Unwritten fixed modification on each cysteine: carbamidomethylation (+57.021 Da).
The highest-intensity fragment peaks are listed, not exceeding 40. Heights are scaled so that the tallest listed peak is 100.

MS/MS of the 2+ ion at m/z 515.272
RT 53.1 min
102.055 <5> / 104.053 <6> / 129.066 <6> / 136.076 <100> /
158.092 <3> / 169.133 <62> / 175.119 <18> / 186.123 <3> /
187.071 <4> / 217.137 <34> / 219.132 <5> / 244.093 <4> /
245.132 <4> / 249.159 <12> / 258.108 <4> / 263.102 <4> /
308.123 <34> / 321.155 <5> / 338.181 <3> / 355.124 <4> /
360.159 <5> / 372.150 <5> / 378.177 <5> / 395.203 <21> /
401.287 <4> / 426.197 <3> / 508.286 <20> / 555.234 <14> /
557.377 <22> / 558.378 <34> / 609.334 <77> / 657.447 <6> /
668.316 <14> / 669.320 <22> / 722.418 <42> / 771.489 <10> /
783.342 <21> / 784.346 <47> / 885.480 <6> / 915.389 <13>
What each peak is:
175.119 → y1 +R
338.181 → y2 +Y
395.203 → y3 +G
508.286 → y4 +I
609.334 → y5 +T
722.418 → y6 +I
885.480 → y7 +Y
308.123 → b3 +SGY
158.092 → y1-NH3
321.155 → y2-NH3
378.177 → y3-NH3
136.076 → immonium Y
Possible peptides:
- SGYITIGYR (confidence 99%)
Formula: C47H72N12O14
Calculated mass: 1028.5291 Da
Matched intensity: 47%
Cleavages seen: 7 of 8
Residues the ladder does not order: S1-G2

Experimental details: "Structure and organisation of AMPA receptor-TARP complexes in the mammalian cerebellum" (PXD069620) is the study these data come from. The origin of the sample is Sus scrofa domesticus. Sample details: material: cerebellar synaptosome AMPA receptor complexes; treatment: GluA4 nanobody (Nb74) pull-down. Peptides were produced with trypsin as the protease. Fragmentation: HCD; instrument: Q Exactive Plus.